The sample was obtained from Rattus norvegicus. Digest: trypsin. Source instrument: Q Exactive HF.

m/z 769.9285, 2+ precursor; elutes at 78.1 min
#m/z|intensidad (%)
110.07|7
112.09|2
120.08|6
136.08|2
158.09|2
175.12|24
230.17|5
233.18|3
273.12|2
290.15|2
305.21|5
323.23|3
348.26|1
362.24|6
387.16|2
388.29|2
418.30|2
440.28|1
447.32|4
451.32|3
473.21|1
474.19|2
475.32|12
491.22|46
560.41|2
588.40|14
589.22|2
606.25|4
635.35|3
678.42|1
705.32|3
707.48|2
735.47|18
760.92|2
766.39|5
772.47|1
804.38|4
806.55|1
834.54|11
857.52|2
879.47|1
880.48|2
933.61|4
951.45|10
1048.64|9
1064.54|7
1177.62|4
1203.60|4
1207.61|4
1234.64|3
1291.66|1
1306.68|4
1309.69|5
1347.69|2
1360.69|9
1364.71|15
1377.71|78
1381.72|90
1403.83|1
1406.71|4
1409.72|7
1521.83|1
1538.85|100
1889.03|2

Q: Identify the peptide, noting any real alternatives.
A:
  [TMTpro]-GLIFVVDSNDR | 99%

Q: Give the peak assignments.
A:
112.09: immonium R-NH3
120.08: immonium F
158.09: y1-NH3+
175.12: y1+
273.12: y2-NH3+
290.15: y2+
305.21: intact tag
362.24: b1+
387.16: y3-NH3+
447.32: a2+
473.21: y4-H2O+
474.19: y4-NH3+
475.32: b2+
491.22: y4+
560.41: a3+
588.40: b3+
589.22: y5-NH3+
606.25: y5+
705.32: y6+
707.48: a4+
735.47: b4+
760.92: precursor-H2O++
804.38: y7+
806.55: a5+
834.54: b5+
933.61: b6+
951.45: y8+
1048.64: b7+
1064.54: y9+
1177.62: y10+
1538.85: precursor+